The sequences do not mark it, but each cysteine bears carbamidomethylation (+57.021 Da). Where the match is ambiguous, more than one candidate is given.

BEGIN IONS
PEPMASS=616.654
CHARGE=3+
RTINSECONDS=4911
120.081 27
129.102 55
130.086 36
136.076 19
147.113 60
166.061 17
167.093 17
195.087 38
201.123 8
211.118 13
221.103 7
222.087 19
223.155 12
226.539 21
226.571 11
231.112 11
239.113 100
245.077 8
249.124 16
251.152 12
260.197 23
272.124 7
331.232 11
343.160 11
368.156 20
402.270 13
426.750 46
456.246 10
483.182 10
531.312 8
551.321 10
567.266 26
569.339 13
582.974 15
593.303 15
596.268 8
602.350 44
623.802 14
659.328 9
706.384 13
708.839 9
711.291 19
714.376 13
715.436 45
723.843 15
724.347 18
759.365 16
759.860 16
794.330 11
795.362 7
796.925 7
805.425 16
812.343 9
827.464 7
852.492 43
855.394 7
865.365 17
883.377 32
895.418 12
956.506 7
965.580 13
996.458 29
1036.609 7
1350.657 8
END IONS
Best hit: THEDLDTAIHIAEAALK
Reliability: near certain
PTMs: none; Share of listed intensity explained: 73%; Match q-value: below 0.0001; From protein: Uncharacterized protein (Ferpe_0829, H9UBQ2); Observed mass: 1846.940 Da
Matched peaks:
b2+	239.113
y1+	147.113
y1-H2O+	129.102
y8++	426.750
y7+	715.436
y6+	602.350
y8+	852.492
y1-NH3+	130.086
b8+	883.377
b9+	996.458
b10++	567.266
y2+	260.197
b3+	368.156
b6+	711.291
b13++ iso1	724.347
b8-H2O+	865.365
b14++ iso1	759.860
b14++	759.365
y15++	805.425
b13++	723.843
y16+++	582.974
b11++	623.802
a2+	211.118
y11++	569.339
y9+	965.580
y4+	402.270
internal IH-CO	223.155
internal IH	251.152
y3+	331.232
internal AEAA	343.160
b7-H2O+	794.330
b4+	483.182
b7+	812.343
b12++	659.328
y5+	531.312
internal ED	245.077
b5+	596.268
b2-H2O+	221.103
internal AEA	272.124
y10+	1036.609

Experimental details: Derived from Fervidobacterium pennivorans DSM 9078. The sample: strain: DSM 9078; genome: CP003260. Protein cleavage by trypsin. Acquisition instrument: Orbitrap Exploris 480.